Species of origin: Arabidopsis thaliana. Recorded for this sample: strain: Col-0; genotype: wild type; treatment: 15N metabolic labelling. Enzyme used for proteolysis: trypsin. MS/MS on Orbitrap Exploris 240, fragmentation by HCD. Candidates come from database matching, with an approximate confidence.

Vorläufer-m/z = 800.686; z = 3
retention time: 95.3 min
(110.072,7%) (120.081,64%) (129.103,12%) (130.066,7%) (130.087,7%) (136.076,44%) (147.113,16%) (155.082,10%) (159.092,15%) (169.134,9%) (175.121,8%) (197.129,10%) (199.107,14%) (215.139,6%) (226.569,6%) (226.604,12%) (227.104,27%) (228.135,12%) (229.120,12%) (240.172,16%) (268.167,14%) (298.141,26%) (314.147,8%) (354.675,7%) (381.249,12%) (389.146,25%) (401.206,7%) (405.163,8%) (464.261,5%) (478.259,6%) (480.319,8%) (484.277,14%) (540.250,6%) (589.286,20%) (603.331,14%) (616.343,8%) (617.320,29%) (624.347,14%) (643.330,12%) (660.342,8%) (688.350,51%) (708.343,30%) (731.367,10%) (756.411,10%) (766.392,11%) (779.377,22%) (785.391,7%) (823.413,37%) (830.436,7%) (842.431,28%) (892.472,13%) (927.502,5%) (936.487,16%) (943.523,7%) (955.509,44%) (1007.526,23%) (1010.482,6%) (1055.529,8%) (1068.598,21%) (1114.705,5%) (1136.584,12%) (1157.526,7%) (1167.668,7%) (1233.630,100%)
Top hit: QYNLDNMM(+15.99)DGFYIAPAFMDK (about even, 50%); or QYNLDNM(+15.99)MDGFYIAPAFMDK (about even, 40%)
What each peak is for the leading candidate:
immonium F	120.081
y1-H2O+	129.103
y1-NH3+	130.087
immonium Y	136.076
y1+	147.113
y6++	354.675
b3-NH3+	389.146
y4+	540.250
y6+	708.343
y7+	779.377
y8+	892.472
y9+	1055.529
Likely also present: WAM(+15.99)LAVPGILVPEALGYGNWVK [z=3] - b3+ 405.163, b5+ 589.286, y5+ 603.331, b6+ 688.350, y6+ 766.392, y7+ 823.413, b8+ 842.431, b9+ 955.509, b10+ 1068.598, y10+ 1136.584, b11+ 1167.668, y11+ 1233.630